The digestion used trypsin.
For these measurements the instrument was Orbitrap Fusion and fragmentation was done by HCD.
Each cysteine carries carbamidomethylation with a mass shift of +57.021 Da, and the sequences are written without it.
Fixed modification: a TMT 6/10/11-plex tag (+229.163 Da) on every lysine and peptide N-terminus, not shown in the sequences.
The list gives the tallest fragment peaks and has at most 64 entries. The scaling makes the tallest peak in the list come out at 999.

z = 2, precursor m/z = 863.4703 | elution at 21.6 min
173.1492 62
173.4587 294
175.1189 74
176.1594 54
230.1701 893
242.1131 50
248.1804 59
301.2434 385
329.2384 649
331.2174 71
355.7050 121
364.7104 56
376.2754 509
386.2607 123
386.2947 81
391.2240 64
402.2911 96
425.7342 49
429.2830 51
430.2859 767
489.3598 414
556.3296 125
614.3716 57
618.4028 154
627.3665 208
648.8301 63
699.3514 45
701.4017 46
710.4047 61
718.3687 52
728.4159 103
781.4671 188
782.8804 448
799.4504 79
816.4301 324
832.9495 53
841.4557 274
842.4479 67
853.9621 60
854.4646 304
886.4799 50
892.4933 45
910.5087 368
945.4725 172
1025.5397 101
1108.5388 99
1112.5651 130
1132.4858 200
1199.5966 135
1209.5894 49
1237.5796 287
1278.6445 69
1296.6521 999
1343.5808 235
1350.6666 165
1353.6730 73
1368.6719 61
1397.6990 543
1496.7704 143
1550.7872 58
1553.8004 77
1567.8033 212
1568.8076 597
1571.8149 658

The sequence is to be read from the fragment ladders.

The precursor at m/z 863.4703, charge 2+, has a neutral mass of 1724.926 Da.

y ions in order from the C-terminus, measured from water plus a proton (19.018):
y1 376.2754: +357.2576 = K(+229.16)
y2 489.3598: +113.0844 = L/I
y3 618.4028: +129.0430 = E
y4 781.4671: +163.0643 = Y
y5 910.5087: +129.0416 = E
y6 1025.5397: +115.0310 = D
y7 1112.5651: +87.0254 = S
y8 1199.5966: +87.0315 = S
y9 1296.6521: +97.0555 = P
y10 1397.6990: +101.0469 = T
Gap between the last y ion and the whole peptide (MH+): 328.23 = V with the terminal +229.16

Stepping through the b ions from the N-terminus, beginning from a proton (1.007):
b1 329.2384: +328.2311 = V with the terminal +229.16
b2 430.2859: +101.0475 = T
b4 614.3716: +184.0857 = a gap that fits P + S (order open)
b5 701.4017: +87.0301 = S
b6 816.4301: +115.0284 = D
b7 945.4725: +129.0424 = E
b8 1108.5388: +163.0663 = Y
b9 1237.5796: +129.0408 = E
b10 1350.6666: +113.0870 = L/I
Gap between the last b ion and the whole peptide (MH+, less water): 357.26 = K(+229.16)

Answer: the peptide is VTPSSDEYELK, with calculated mass 1724.924 Da. Note that the steps do not separate L from I.

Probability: 99%
Fragment matches: 230.1701 (intact tag) | 301.2434 (a1) | 329.2384 (b1) | 376.2754 (y1) | 402.2911 (a2) | 430.2859 (b2) | 489.3598 (y2) | 614.3716 (b4) | 618.4028 (y3) | 648.8301 (y9++) | 699.3514 (y10++) | 701.4017 (b5) | 781.4671 (y4) | 816.4301 (b6) | 854.4646 (parent-H2O++) | 892.4933 (y5-H2O) | 910.5087 (y5) | 945.4725 (b7) | 1025.5397 (y6) | 1108.5388 (b8) | 1112.5651 (y7) | 1199.5966 (y8) | 1209.5894 (a9) | 1237.5796 (b9) | 1278.6445 (y9-H2O) | 1296.6521 (y9) | 1350.6666 (b10) | 1397.6990 (y10)